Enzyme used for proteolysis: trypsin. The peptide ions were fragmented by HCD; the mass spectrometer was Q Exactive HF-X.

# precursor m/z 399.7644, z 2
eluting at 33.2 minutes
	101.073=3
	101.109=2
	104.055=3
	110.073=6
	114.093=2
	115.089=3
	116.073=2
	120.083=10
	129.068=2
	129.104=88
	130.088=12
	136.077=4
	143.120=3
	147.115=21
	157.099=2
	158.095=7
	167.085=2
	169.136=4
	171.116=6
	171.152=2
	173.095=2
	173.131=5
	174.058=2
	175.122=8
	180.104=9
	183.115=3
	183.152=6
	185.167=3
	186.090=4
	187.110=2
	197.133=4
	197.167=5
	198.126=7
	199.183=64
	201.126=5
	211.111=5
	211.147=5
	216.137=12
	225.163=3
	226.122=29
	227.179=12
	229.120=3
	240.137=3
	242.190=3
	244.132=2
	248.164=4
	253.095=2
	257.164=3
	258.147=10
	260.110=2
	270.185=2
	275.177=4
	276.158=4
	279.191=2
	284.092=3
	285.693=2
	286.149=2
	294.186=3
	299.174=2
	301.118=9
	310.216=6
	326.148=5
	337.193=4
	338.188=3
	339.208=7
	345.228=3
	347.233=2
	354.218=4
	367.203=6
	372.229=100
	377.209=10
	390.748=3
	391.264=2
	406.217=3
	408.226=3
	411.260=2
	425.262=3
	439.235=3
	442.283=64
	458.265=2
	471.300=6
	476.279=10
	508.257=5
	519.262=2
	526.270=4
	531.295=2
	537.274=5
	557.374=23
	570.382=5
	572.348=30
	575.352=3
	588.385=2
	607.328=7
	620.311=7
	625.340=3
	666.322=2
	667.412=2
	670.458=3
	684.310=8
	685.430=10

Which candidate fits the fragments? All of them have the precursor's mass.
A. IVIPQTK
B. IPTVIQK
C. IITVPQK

It's C: IITVPQK. Looking at matched b and y ions, we get 3 for A, 5 for B and 7 for C.

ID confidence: secure, 99%
Marked peaks: 372.229 y3 | 129.104 y1-H2O | 199.183 a2 | 572.348 y5 | 147.115 y1 | 227.179 b2 | 130.088 y1-NH3 | 685.430 y6 | 258.147 y2-NH3 | 310.216 b3-H2O | 471.300 y4 | 275.177 y2 | 354.218 y3-H2O | 257.164 y2-H2O | 101.073 imm Q | 101.109 imm K
Further peaks fit a co-eluting peptide: TSHISVVVTEK (3+, m/z 400.57): 276.158 y2 | 326.148 b3 | 377.209 y3 | 439.235 b4 | 476.279 y4 | 526.270 b5 | 575.352 y5 | 625.340 b6